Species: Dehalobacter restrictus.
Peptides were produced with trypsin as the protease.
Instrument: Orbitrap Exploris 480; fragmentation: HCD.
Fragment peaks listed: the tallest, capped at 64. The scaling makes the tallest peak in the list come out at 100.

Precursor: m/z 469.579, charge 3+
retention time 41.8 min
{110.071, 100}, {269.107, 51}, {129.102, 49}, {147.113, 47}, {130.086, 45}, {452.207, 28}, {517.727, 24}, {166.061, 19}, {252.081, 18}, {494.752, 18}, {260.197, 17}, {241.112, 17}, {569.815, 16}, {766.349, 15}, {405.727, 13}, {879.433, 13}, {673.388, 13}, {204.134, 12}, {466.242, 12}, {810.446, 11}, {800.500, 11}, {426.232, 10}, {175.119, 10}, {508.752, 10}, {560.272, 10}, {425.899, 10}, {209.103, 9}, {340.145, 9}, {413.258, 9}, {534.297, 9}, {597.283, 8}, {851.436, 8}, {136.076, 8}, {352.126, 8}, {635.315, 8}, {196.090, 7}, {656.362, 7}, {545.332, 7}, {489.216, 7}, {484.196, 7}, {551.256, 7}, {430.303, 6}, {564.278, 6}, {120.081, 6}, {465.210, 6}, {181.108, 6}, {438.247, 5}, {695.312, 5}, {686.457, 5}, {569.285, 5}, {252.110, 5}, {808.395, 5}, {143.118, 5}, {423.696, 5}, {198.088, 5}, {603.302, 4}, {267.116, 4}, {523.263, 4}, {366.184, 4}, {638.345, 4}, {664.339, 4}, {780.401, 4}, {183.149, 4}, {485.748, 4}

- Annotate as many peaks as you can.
  y(1) (147.113), y(2) (260.197), y(4) (430.303), y(5) (545.332), y(6) (673.388), y(7) (810.446), y(7)²⁺ (405.727), y(10)²⁺ (534.297), y(11)²⁺ (569.815), y(12)²⁺ (638.345), y(12)³⁺ (425.899), b(2) (269.107), b(3) (340.145), b(5) (484.196), b(6) (597.283), b(9)²⁺ (489.216), b(10)²⁺ (517.727), y(1)-H2O (129.102), y(1)-NH3 (130.086), y(6)-NH3 (656.362), a(2) (241.112), a(6) (569.285), int HA-CO (181.108), int HA (209.103), H immonium (110.071), y(12)³⁺ iso1 (426.232)

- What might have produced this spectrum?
  MHASGIHQDGILK
Match probability: 99%